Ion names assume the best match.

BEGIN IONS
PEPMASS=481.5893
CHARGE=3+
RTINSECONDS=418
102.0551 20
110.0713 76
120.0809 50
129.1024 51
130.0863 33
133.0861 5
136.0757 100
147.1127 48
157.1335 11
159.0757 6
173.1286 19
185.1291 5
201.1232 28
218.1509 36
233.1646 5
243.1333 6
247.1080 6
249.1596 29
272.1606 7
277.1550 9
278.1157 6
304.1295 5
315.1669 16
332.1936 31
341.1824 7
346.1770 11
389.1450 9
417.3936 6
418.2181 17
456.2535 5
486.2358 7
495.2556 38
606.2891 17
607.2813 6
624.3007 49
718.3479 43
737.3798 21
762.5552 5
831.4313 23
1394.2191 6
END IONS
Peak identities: imm(Y) at 136.0757; y1-H2O at 129.1024; y5 at 624.3007; y1 at 147.1127; y4 at 495.2556; y2 at 218.1509; y1-NH3 at 130.0863; y3 at 332.1936; a2 at 249.1596; y2-NH3 at 201.1232; y6 at 737.3798; imm(E) at 102.0551; y5-H2O at 606.2891; y3-NH3 at 315.1669; internal-LA-CO at 157.1335; b3-H2O at 346.1770; b2 at 277.1550; internal-SLA at 272.1606; internal-LE at 243.1333; internal-YN at 278.1157; y5-NH3 at 607.2813; internal-AS at 159.0757; internal-LA at 185.1291
Hits:
- YLSLASALEYNAK, 0.99
PTMs: none
Share of listed intensity explained: 67%
Protein match: Protein translocase subunit SecD (secD, O26074)
Residues the ladder does not order: Y1-L2, S3-A7

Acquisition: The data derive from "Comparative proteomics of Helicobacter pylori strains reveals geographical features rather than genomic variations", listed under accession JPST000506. Conditions of this sample: organism: Helicobacter pylori. Protein cleavage by trypsin.